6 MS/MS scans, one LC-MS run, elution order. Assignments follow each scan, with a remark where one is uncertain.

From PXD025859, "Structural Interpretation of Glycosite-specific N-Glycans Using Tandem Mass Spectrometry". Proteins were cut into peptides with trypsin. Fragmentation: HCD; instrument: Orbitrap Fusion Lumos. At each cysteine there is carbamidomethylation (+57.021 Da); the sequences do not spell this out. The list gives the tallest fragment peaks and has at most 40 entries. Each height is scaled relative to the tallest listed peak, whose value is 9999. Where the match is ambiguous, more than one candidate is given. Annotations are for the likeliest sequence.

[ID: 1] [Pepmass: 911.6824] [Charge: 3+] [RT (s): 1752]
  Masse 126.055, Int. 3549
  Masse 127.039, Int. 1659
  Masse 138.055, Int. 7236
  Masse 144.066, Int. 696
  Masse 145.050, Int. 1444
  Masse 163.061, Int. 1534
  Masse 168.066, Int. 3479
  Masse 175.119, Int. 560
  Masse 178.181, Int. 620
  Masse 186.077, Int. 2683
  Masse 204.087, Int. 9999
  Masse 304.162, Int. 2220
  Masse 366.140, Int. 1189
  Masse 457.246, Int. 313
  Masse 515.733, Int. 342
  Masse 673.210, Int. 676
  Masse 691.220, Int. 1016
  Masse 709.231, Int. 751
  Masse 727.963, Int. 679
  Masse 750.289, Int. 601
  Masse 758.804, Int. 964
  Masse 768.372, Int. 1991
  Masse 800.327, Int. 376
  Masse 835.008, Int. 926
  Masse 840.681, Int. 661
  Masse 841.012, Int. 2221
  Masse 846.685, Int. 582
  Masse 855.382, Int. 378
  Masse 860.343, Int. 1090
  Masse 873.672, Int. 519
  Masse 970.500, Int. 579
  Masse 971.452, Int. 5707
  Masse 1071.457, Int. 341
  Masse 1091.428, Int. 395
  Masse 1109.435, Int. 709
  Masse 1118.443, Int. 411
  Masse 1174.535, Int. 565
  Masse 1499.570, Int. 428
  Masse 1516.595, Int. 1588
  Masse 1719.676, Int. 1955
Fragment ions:
mz,ion
457.246,y3 +FYK
855.382,y6 +CTH
1071.457,y8 +TD
138.055,ox HexNAc fragment
144.066,ox HexNAc fragment
168.066,ox HexNAc-2H2O
186.077,ox HexNAc-H2O
204.087,ox HexNAc
366.140,ox HexHexNAc
758.804,Y0^2+
860.343,Y1^2+
1516.595,Y0
1719.676,Y1
Top candidate: GCN(HexNAc2Hex5)NTDCTHFYK
Probability: 0.90

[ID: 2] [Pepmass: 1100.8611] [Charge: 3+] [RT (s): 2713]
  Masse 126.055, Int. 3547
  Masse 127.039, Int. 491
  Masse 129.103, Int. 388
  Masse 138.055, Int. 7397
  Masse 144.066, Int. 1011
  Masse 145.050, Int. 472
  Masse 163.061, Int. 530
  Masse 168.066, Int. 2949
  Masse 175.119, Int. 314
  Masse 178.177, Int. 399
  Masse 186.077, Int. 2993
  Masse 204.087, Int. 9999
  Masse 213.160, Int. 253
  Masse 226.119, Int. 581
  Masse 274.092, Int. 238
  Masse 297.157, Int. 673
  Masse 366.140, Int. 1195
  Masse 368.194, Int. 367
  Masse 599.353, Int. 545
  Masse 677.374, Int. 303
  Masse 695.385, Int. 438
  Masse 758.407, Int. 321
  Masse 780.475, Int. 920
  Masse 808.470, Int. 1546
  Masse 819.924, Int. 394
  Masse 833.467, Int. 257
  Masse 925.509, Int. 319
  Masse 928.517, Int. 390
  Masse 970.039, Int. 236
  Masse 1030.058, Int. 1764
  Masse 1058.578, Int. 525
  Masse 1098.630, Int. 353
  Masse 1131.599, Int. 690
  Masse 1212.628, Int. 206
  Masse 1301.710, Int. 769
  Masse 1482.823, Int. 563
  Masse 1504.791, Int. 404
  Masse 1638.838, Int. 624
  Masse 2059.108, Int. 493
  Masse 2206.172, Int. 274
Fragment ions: -
Top candidate: no peptide assigned

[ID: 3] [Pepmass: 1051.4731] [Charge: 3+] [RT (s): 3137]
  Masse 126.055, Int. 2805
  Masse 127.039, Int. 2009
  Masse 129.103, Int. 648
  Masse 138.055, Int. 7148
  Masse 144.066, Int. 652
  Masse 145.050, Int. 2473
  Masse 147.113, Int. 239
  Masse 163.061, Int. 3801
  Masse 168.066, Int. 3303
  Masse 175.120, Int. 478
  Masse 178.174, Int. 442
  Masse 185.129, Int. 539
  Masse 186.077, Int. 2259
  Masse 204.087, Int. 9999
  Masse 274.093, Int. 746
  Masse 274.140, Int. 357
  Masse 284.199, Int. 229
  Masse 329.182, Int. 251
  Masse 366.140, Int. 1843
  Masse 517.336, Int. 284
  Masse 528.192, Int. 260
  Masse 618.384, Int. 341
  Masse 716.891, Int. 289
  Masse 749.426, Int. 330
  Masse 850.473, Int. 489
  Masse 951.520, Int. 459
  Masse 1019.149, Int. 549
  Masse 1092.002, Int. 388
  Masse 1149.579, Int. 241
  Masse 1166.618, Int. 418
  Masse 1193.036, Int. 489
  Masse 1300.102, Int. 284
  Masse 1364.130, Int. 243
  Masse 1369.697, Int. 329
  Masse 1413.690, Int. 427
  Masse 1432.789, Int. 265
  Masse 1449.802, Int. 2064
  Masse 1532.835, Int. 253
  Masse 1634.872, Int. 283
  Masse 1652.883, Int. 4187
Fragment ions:
mz,ion
147.113,y1 +K
517.336,y5
618.384,y6 +T
749.426,y7 +M
850.473,y8 +T
951.520,y9 +T
1166.618,y11 +TN
185.129,b2 +LA
284.199,b3 +V
129.103,y1-18
1149.579,y11-17
138.055,ox HexNAc fragment
144.066,ox HexNAc fragment
168.066,ox HexNAc-2H2O
186.077,ox HexNAc-H2O
204.087,ox HexNAc
366.140,ox HexHexNAc
528.192,ox Hex2HexNAc
1449.802,Y0
1652.883,Y1
Top candidate: LAVTNTTMTGTVLK, glycosylated (about 1703 Da of glycan, composition uncertain)
Probability: 0.90

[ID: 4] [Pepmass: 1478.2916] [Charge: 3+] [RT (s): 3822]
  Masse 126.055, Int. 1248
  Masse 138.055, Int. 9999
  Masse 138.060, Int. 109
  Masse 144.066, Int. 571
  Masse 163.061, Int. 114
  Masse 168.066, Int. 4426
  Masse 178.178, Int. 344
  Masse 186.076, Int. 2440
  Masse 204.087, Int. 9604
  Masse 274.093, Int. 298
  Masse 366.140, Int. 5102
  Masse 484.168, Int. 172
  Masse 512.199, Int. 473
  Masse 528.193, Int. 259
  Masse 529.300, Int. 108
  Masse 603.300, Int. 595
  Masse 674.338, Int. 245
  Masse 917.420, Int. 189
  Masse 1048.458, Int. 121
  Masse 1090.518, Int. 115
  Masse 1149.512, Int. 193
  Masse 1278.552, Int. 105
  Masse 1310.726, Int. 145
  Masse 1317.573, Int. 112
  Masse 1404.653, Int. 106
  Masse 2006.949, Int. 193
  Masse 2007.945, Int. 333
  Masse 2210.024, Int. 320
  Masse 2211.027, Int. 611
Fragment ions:
mz,ion
603.300,y5
674.338,y6 +A
917.420,y8 +NE
1048.458,y9 +M
1149.512,y10 +T
1278.552,y11 +E
1090.518,b10
1404.653,b13 +NEA
138.055,ox HexNAc fragment
144.066,ox HexNAc fragment
168.066,ox HexNAc-2H2O
186.076,ox HexNAc-H2O
204.087,ox HexNAc
366.140,ox HexHexNAc
512.199,ox HexHexNAcFuc
528.193,ox Hex2HexNAc
2006.949,Y0
2210.024,Y1
2007.945,Y0 M+1
2211.027,Y1 M+1
Top candidate: AVISMLNETMNEAPEETK carrying about 2426 Da of N-glycan of unsettled composition
Probability: 0.90

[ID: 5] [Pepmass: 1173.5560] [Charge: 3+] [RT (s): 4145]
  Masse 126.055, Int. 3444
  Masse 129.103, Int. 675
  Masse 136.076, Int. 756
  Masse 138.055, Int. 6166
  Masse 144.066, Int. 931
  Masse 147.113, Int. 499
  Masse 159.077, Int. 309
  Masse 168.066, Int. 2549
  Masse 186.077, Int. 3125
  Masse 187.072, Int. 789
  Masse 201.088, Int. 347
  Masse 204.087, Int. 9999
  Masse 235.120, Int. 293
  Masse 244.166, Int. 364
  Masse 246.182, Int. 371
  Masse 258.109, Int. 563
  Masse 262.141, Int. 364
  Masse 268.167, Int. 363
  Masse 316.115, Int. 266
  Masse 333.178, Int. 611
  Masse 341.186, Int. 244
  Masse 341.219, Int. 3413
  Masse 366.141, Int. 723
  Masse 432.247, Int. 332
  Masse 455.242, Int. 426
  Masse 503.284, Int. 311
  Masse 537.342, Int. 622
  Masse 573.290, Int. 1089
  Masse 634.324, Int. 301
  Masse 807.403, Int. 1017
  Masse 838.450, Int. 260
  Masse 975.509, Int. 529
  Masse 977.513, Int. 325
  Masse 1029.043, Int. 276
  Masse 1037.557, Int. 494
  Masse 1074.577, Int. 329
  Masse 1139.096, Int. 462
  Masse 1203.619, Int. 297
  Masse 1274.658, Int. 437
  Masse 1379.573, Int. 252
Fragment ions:
mz,ion
147.113,y1 +K
244.166,y2 +P
341.219,y3 +P
537.342,y5 +PV
838.450,y7 +WD
975.509,y8 +H
1074.577,y9 +V
1203.619,y10 +E
1274.658,y11 +A
129.103,y1-18
268.167,b3-18
138.055,ox HexNAc fragment
144.066,ox HexNAc fragment
168.066,ox HexNAc-2H2O
186.077,ox HexNAc-H2O
204.087,ox HexNAc
366.141,ox HexHexNAc
1037.557,Y0^2+
1139.096,Y1^2+
201.088,internal AE
Top candidate: VSVVNSTLAEVHWDPVPPK carrying about 1445 Da of N-glycan of unsettled composition
Probability: 0.90

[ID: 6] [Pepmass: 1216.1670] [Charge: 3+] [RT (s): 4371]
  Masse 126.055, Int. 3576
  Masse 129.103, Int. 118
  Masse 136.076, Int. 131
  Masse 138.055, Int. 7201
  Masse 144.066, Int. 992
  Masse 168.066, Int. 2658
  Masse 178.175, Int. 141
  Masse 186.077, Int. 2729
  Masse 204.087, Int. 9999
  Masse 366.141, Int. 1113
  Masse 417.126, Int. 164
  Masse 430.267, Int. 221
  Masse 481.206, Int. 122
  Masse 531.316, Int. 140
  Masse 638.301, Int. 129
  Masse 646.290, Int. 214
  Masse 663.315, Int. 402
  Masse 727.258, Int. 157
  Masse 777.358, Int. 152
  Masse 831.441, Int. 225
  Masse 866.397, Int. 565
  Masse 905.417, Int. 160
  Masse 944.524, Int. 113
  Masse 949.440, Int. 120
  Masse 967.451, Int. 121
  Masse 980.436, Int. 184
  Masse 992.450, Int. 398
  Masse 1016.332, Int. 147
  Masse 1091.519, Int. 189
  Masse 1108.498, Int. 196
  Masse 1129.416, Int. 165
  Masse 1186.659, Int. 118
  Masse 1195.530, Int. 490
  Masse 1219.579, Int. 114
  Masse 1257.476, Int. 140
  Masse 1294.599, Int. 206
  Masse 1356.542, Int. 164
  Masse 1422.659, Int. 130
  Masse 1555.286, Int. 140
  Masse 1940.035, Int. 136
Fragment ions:
mz,ion
663.315,y6
777.358,y7 +N
905.417,y9 +GA
992.450,y10 +S
129.103,y1-18
646.290,y6-17
138.055,ox HexNAc fragment
144.066,ox HexNAc fragment
168.066,ox HexNAc-2H2O
186.077,ox HexNAc-H2O
204.087,ox HexNAc
366.141,ox HexHexNAc
1091.519,Y0
1294.599,Y1
Top candidate: VSGANPMSSNK with an N-glycan of about 2555 Da, composition not settled
Probability: 0.90